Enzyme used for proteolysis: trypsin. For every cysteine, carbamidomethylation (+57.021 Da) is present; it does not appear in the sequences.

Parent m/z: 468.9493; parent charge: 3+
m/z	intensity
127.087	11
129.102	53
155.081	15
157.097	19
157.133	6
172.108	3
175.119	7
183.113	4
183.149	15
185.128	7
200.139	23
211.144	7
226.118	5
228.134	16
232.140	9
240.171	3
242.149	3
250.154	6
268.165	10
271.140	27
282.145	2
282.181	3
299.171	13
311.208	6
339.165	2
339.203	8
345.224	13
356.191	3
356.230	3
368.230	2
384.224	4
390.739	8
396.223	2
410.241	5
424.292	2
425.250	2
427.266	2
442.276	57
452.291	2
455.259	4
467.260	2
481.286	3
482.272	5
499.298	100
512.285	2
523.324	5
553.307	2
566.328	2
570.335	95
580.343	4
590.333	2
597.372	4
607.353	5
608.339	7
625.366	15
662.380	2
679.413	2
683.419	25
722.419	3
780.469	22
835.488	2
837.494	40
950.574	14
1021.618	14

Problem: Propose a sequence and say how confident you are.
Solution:
  GVNIALGPLAGPLGR	0.99

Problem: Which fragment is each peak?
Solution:
* 499.298 = y5
* 570.335 = y6
* 442.276 = y4
* 129.102 = a2
* 837.494 = y9
* 271.140 = b3
* 683.419 = y7
* 200.139 = internal NI-28
* 780.469 = y8
* 157.097 = b2
* 228.134 = internal NI
* 183.149 = internal PL-28
* 155.081 = internal GP
* 625.366 = b7
* 950.574 = y10
* 1021.618 = y11
* 299.171 = internal NIA
* 345.224 = y3
* 127.087 = internal GP-28
* 268.165 = internal LGP
* 232.140 = y2
* 390.739 = y8^2
* 339.203 = internal ALGP
* 608.339 = b7-17
* 211.144 = internal PL
* 185.128 = internal IA
* 175.119 = y1
* 250.154 = y5^2
* 157.133 = internal IA-28
* 607.353 = b7-18
* 226.118 = internal AGP
* 482.272 = y5-17
* 455.259 = b5
* 384.224 = b4
* 597.372 = a7
* 356.230 = a4
* 722.419 = b8
* 242.149 = internal ALG
* 282.181 = internal PLA
* 553.307 = y6-17
* 425.250 = y4-17
* 427.266 = a5

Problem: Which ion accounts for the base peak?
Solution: The ion y5 gives the peak at m/z 499.298; it corresponds to the last 5 residues (GPLGR), charge 1+.

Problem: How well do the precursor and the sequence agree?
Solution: Computed m/z 468.9489, giving +0.8 ppm error.

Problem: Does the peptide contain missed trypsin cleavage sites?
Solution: Count: 0.